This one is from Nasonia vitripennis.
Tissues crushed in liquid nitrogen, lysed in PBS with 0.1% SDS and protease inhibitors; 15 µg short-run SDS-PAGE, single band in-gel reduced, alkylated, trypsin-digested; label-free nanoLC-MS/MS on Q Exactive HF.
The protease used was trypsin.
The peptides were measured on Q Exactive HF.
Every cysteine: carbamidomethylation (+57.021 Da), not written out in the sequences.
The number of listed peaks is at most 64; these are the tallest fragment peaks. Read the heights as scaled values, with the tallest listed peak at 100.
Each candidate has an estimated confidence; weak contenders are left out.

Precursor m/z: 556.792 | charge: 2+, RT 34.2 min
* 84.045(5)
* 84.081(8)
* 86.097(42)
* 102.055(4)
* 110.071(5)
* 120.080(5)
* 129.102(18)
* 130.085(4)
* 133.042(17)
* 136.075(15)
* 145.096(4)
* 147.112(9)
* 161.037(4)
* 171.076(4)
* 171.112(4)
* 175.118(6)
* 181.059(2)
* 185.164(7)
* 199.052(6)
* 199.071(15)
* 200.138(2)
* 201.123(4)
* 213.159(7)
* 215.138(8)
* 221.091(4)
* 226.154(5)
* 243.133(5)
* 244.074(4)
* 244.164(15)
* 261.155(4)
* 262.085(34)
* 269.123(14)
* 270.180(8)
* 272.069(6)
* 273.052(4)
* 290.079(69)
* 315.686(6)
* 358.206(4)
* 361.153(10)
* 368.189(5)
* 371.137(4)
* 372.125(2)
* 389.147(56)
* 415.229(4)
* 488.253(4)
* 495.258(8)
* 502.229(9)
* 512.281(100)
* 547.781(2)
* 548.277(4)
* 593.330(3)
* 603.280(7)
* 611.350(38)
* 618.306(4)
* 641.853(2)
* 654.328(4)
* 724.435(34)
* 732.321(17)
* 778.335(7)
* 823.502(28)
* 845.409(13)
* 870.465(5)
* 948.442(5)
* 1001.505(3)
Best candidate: CEVIVPGNPK [very high]
Modified residues: only the fixed ones
Monoisotopic mass: 1111.5696 Da
Share of listed intensity explained: 75%
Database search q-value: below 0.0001
Protein match: CAP-Gly domain-containing protein (100115947, A0A7M7GDJ0)
Location: 163-172
Organism: Nasonia vitripennis
Order not fixed by the main ion series: C1-E2
Fragment matches: 147.112 y1, 244.164 y2, 358.206 y3, 415.229 y4, 512.281 y5, 611.350 y6, 724.435 y7, 823.502 y8, 290.079 b2, 389.147 b3, 502.229 b4, 129.102 y1-H2O, 130.085 y1-NH3, 226.154 y2-H2O, 495.258 y5-NH3, 272.069 b2-H2O, 371.137 b3-H2O, 133.042 a1, 262.085 a2, 361.153 a3, 547.781 parent-H2O²⁺, 548.277 parent-NH3²⁺, 185.164 internal VI-CO, 213.159 internal VI, 269.123 internal PGN, 368.189 internal VPGN, 84.045 imm(E-H2O), 84.081 imm(K-NH3), 86.097 imm(L/I), 102.055 imm(E)